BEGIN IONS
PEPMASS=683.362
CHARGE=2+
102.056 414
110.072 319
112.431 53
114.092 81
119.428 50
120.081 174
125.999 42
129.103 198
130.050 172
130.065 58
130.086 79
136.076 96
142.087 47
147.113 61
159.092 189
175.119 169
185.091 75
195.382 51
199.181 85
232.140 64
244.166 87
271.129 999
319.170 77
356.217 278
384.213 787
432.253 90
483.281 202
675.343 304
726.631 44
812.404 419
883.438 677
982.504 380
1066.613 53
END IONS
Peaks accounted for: y1+ +R = 175.12; y2+ +G = 232.14; y3+ +S = 319.17; y4+ +L = 432.25; y6+ +NE = 675.34; y7+ +H = 812.40; y8+ +A = 883.44; y9+ +V = 982.50; b1+ +(fo)-I = 142.09; b2+ +E = 271.13; b3+ +I = 384.21; b4+ +V = 483.28; a1+ = 114.09; a3+ = 356.22; imm(E) = 102.06; imm(H) = 110.07
Potential peptides:
* (fo)-IEIVAHNELSGR - high, 90%
Modified residues: formylation on the N-terminus
Molecular formula: C58H96N18O20
Theoretical neutral mass: 1364.7048 Da
Explained intensity: 77%
Bonds covered: 10 of 11
Neutral mass: 1364.709 Da
Residues whose order the peaks leave open: N7-E8

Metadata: Material from Sordaria macrospora was analysed. Experimental condition: material: mycelium, biotin affinity-enriched proteins; medium: Biomalt maize medium. Digestion protease: trypsin. MS used: Q Exactive HF. These are deconvoluted peaks, so an ion of higher charge, the precursor included, can appear at its 1+ m/z.